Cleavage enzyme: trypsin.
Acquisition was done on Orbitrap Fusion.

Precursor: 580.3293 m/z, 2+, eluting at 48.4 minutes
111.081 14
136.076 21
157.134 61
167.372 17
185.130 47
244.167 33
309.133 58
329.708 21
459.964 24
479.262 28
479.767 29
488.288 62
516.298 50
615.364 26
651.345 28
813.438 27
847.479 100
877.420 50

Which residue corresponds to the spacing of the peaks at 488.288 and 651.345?
The separation is 163.057, consistent with tyrosine (Y) at residue mass 163.063.

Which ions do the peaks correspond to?
Imm-Y at 136.076, a2 at 157.134, b2 at 185.130, y2 at 244.167, y8-NH3++ at 479.767, y4 at 488.288, y5 at 651.345, y7 at 847.479

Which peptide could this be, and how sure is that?
ALQPVYPFPK
Reliability: 0.99